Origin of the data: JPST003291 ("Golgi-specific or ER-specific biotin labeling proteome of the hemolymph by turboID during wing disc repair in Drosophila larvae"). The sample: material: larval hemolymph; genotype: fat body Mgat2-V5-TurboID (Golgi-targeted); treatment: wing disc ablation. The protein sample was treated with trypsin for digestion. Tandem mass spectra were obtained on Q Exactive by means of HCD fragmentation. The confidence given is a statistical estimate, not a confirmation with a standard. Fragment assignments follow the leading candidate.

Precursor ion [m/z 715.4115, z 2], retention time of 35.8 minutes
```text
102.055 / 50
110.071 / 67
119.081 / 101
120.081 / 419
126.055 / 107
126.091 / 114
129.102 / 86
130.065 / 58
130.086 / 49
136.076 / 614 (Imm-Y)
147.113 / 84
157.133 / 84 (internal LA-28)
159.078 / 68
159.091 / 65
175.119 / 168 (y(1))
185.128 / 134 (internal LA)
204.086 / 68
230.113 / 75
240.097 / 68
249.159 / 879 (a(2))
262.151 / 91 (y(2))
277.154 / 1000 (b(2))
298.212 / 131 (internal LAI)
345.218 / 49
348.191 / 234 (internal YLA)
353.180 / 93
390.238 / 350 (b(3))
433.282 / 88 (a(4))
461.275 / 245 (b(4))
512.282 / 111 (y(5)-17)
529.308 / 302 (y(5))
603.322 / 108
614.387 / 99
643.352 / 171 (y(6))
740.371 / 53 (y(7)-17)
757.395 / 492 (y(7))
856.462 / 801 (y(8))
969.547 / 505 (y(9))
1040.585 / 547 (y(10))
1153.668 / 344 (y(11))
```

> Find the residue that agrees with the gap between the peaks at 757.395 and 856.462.
A gap of 99.067 fits valine (V), residue mass 99.068.

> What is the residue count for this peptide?
Number of residues: 13.

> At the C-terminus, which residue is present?
That is arginine (R).

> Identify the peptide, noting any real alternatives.
IYLAIVNNPGISR [99%]

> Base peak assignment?
The signal at m/z 277.154 corresponds to b(2), namely the first 2 residues (IY), charge 1+.

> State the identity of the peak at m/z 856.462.
m/z: 856.462 | Ion: y(8) | Description: the last 8 residues (VNNPGISR), charge 1+